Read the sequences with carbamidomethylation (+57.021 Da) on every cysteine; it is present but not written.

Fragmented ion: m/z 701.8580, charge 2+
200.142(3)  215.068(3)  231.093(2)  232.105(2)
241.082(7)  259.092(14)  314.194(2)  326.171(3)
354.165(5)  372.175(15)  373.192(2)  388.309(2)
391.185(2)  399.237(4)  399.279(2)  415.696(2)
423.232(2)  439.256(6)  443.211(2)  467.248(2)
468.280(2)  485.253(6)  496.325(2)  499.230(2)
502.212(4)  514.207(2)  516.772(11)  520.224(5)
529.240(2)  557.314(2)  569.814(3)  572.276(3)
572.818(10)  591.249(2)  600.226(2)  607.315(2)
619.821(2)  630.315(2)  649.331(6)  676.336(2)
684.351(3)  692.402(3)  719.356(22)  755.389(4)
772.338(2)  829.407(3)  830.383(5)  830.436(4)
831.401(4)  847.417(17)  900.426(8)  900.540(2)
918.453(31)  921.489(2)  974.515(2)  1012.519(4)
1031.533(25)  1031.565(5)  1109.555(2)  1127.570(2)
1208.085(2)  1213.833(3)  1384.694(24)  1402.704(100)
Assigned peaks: 391.19 y3 +N(deam)EK | 520.22 y4 +E | 719.36 y6 +AK | 847.42 y7 +Q | 918.45 y8 +A | 1031.53 y9 +L | 572.82 y10++ +I | 259.09 b2 +EE | 372.18 b3 +I | 485.25 b4 +L | 684.35 b6 +AQ | 755.39 b7 +A | 1012.52 b9 +KE | 1127.57 b10 +N(deam) | 502.21 y4-H2O | 630.32 y5-H2O | 829.41 y7-H2O | 830.38 y7-NH3 | 415.70 y7-NH3++ | 900.43 y8-H2O | 241.08 b2-H2O | 354.17 b3-H2O | 467.25 b4-H2O | 1109.56 b10-H2O | 231.09 a2 | 1402.70 parent | 399.24 int AQAK
Peptide: EEILAQAKEN(deam)EK, confident, 98%
Calculated mass: 1401.6987 Da | Mass error: +1.9 ppm | Share of listed intensity explained: 71% | Source protein: Myosin-9 (Myh9, Q8VDD5) | Taxon: Mus musculus | Measured neutral mass: 1401.701 Da | Order not shown by the fragments: E11-K12

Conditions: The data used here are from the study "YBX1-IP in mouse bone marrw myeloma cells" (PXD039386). The biological source of the sample is Mus musculus. Sample details: material: bone marrow myeloma cells; treatment: immunoprecipitation with anti-YBX1 antibody; extract: YBX1 immunoprecipitate, in-gel trypsin digest. Enzyme: trypsin. Instrument: Q Exactive HF, CID.